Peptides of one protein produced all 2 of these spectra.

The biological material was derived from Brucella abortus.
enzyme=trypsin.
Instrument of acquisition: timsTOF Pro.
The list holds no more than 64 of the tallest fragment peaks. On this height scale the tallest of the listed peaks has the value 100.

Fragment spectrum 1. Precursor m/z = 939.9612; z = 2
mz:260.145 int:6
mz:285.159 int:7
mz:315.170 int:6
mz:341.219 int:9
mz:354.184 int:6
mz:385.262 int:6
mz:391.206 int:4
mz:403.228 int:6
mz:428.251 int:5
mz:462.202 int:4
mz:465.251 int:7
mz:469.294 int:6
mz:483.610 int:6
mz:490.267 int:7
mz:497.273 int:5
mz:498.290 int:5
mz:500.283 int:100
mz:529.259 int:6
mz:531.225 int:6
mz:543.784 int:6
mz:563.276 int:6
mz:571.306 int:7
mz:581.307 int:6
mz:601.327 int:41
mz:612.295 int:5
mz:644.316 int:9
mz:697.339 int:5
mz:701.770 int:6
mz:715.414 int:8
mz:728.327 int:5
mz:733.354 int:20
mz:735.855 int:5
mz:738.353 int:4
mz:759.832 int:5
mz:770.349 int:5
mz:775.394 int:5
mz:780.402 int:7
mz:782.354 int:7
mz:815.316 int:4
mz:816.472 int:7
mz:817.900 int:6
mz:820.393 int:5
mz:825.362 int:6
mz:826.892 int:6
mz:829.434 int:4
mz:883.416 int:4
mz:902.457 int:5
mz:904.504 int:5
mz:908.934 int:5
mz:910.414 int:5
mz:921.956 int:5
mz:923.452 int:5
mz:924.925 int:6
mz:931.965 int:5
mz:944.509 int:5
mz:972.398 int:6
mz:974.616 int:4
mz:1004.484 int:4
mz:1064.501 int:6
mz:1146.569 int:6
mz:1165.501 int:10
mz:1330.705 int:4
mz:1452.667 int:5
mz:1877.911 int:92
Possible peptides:
- LNLSSM[Oxidation]ASDETLTPQQK: 0.99
Ion assignments:
  403.228 y3
  500.283 y4
  601.327 y5
  944.509 y8
  1146.569 y10
  883.416 y16++
  341.219 b3
  428.251 b4
  733.354 b7
  820.393 b8
  1165.501 b11
  497.273 b5-H2O
  644.316 b6-H2O

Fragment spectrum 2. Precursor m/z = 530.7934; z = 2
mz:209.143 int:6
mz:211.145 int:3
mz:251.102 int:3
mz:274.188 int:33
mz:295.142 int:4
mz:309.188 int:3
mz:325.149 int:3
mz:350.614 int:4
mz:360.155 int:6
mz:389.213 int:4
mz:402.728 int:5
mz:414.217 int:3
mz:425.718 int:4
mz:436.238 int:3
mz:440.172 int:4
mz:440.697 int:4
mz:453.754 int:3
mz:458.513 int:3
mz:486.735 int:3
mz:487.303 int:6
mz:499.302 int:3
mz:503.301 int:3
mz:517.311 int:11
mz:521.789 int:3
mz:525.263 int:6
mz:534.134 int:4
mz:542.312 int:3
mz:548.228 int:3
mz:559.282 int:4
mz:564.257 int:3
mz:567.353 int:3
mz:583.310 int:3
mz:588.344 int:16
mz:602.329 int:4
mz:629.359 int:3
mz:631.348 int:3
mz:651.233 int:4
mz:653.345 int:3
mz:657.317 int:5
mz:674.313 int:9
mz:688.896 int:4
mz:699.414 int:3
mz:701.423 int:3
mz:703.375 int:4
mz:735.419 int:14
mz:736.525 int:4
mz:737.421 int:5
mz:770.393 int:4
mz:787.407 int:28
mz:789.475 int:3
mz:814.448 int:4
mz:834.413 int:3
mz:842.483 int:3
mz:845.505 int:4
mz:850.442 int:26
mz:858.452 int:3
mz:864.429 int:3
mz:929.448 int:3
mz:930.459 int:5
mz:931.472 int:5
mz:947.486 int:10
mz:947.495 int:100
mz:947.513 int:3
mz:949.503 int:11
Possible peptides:
- IPDFAKDVR: 0.99
Ion assignments:
  274.188 y2
  389.213 y3
  517.311 y4
  588.344 y5
  735.419 y6
  850.442 y7
  425.718 y7++
  947.495 y8
  211.145 b2
  787.407 b7
  499.302 y4-H2O
  930.459 y8-NH3
  521.789 prec-H2O++
  360.155 internal PDF
  674.313 internal PDFAKD

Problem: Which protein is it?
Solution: Alkyl hydroperoxide reductase AhpD (ahpD, Q578J2).

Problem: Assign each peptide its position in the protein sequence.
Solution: IPDFAKDVR (10-18), LNLSSMASDETLTPQQK (19-35).

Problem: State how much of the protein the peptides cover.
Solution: Coverage 15% (26/175 residues).